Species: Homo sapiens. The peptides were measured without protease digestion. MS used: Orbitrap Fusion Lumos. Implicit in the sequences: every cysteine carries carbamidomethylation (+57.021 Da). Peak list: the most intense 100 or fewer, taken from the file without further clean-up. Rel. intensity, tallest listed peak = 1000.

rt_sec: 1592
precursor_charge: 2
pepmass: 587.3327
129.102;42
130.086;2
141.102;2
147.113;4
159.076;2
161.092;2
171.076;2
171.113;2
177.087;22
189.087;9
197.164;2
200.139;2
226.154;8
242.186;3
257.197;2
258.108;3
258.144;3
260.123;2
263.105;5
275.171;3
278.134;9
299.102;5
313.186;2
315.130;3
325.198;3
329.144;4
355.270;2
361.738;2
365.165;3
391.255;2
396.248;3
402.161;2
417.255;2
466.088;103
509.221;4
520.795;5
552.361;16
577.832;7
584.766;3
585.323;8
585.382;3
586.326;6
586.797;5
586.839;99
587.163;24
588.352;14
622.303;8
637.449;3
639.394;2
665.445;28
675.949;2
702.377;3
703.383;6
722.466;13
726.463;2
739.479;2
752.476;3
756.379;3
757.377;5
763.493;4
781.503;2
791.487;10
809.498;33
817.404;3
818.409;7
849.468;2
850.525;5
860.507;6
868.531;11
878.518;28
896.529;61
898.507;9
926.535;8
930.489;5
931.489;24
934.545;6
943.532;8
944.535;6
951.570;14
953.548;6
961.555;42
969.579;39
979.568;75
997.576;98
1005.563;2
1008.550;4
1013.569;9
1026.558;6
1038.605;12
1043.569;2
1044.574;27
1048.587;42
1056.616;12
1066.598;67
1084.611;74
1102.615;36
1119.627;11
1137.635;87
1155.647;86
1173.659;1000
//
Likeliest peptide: APRKVLGSSTSA
Certainty: 99%
Competing matches: none
PTMs: none
Mass error: -0.4 ppm
Share of listed intensity explained: 66%
Cleavages seen: 10 of 11
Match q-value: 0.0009
From protein: PCNA-associated factor (PCLAF, Q15004)
Protein positions: 21-32
Protein's organism: Homo sapiens
Fragment ions: 141.10 [a2+]; 159.08 [y2-H2O+]; 177.09 [y2+]; 258.14 [internal-LGS]; 260.12 [y3-H2O+]; 278.13 [y3+]; 325.20 [b3+]; 361.74 [b7++]; 365.17 [y4+]; 396.25 [b8-H2O++]; 509.22 [y6+]; 552.36 [b5+]; 622.30 [y7+]; 637.45 [a6+]; 665.45 [b6+]; 722.47 [b7+]; 781.50 [a8+]; 791.49 [b8-H2O+]; 809.50 [b8+]; 849.47 [y9+]; 868.53 [a9+]; 878.52 [b9-H2O+]; 896.53 [b9+]; 969.58 [a10+]; 979.57 [b10-H2O+]; 997.58 [b10+]; 1005.56 [y10+]; 1056.62 [a11+]; 1066.60 [b11-H2O+]; 1084.61 [b11+]; 1102.62 [y11+]; 1173.66 [precursor+]
Probably co-isolated: KLLDDPSKQK [z=2] - 147.11 [y1+]; 242.19 [b2+]; 275.17 [y2+]; 355.27 [b3+]; 585.32 [b5+]; 702.38 [y6+]; 817.40 [y7+]; 930.49 [y8+]; 1043.57 [y9+]